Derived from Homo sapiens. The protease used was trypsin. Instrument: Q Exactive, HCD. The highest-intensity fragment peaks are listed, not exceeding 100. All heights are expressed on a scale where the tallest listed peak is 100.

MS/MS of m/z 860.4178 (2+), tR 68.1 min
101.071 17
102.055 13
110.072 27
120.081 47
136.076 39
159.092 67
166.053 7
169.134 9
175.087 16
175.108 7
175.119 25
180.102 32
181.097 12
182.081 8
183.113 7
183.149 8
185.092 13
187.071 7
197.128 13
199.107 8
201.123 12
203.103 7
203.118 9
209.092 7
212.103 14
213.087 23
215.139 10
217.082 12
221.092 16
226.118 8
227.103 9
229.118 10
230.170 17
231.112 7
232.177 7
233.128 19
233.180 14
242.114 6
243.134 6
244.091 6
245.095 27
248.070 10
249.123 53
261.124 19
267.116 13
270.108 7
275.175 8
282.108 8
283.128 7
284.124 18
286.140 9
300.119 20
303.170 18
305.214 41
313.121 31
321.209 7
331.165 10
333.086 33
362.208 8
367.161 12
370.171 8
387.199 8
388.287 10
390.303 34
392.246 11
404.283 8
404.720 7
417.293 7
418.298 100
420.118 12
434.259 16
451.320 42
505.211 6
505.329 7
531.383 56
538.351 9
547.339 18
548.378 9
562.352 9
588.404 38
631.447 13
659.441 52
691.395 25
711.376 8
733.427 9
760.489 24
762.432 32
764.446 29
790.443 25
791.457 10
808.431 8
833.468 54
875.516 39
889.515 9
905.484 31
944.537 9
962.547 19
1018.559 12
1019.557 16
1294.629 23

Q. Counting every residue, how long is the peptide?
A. The peptide is 13 residues long.

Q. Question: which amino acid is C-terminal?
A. Phenylalanine, i.e. F.

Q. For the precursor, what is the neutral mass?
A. The calculation (m/z − 1.00728) × 2 returns 1718.821 Da.

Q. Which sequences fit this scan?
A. (+304.21)-IIGATDSC(+57.02)GDLM(+15.99)F
Reliability: near certain, 99%

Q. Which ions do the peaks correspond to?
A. 313.121 is y2 | 418.298 is b1 | 531.383 is b2 | 588.404 is b3 | 659.441 is b4 | 760.489 is b5 | 875.516 is b6 | 962.547 is b7 | 1294.629 is b10 | 249.123 is y2-CH4SO | 362.208 is y3-CH4SO | 944.537 is b7-H2O | 390.303 is a1 | 631.447 is a4 | 286.140 is GDL internal | 333.086 is C(+57.02)GD internal | 420.118 is DSC(+57.02)G internal | 120.081 is imm F | 305.214 is whole tag

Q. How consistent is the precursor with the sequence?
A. Theoretical m/z = 860.4163, thus error = +1.8 ppm.

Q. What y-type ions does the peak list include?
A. y2.